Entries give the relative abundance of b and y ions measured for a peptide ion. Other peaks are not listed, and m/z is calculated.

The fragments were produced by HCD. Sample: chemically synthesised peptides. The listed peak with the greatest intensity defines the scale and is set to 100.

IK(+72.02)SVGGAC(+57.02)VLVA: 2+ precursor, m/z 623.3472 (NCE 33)
* 189.123;77 "y2"
* 302.207;6 "y3"
* 307.679;5 "b6 2+"
* 314.207;44 "b2"
* 343.198;100 "b7 2+"
* 401.239;21 "b3"
* 500.308;22 "b4"
* 557.329;17 "b5"
* 614.351;44 "b6"
* 685.388;99 "b7"

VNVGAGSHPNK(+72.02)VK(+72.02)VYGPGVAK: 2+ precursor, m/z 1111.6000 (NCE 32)
* 147.113;7 "y1"
* 214.119;21 "b2"
* 218.150;22 "y2"
* 313.187;6 "b3"
* 317.218;11 "y3"
* 370.208;5 "b4"
* 374.240;1 "y4"
* 441.246;7 "b5"
* 471.293;72 "y5"
* 528.314;92 "y6"
* 545.319;1 "y10 2+"
* 567.289;5 "b11 2+"
* 585.299;7 "b7"
* 616.823;1 "b12 2+"
* 691.377;63 "y7"
* 716.881;12 "b13 2+"
* 722.358;91 "b8"
* 750.925;13 "y13 2+"
* 766.415;13 "b14 2+"
* 790.446;24 "y8"
* 819.411;4 "b9"
* 819.454;30 "y14 2+"
* 847.947;7 "b15 2+"
* 862.970;3 "y15 2+"
* 876.457;11 "b16 2+"
* 891.481;15 "y16 2+"
* 924.984;2 "b17 2+"
* 926.999;21 "y17 2+"
* 933.454;2 "b10"
* 953.495;7 "b18 2+"
* 955.510;19 "y18 2+"
* 990.562;27 "y9"
* 1003.029;4 "b19 2+"
* 1005.044;26 "y19 2+"
* 1038.547;9 "b20 2+"
* 1062.066;1 "y20 2+"
* 1089.630;16 "y10"
* 1133.570;21 "b11"
* 1232.638;27 "b12"
* 1289.746;3 "y11"
* 1403.789;5 "y12"
* 1432.754;17 "b13"
* 1500.842;100 "y13"
* 1531.823;43 "b14"
* 1637.901;7 "y14"
* 1694.886;39 "b15"
* 1751.907;39 "b16"
* 1781.954;6 "y16"
* 1852.992;3 "y17"
* 1905.982;2 "b18"

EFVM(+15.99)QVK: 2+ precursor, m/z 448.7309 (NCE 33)
* 147.113;61 "y1"
* 246.181;27 "y2"
* 277.118;7 "b2"
* 310.675;14 "y5 2+"
* 374.240;23 "y3"
* 521.275;100 "y4"
* 620.344;64 "y5"
* 767.412;5 "y6"

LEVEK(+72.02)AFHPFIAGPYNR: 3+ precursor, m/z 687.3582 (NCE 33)
* 175.119;6 "y1"
* 243.134;49 "b2"
* 275.143;1 "y4 2+"
* 289.162;1 "y2"
* 342.202;4 "b3"
* 452.225;2 "y3"
* 471.245;1 "b4"
* 517.775;5 "y9 2+"
* 549.278;6 "y4"
* 586.304;7 "y10 2+"
* 606.299;17 "y5"
* 659.838;2 "y11 2+"
* 677.337;22 "y6"
* 695.357;6 "y12 2+"
* 756.398;7 "b13 2+"
* 790.421;10 "y7"
* 795.415;19 "y13 2+"
* 859.936;16 "y14 2+"
* 909.470;25 "y15 2+"
* 937.489;10 "y8"
* 973.992;8 "y16 2+"
* 1034.542;100 "y9"
* 1171.601;16 "y10"
* 1270.647;1 "b10"
* 1318.669;8 "y11"
* 1389.706;4 "y12"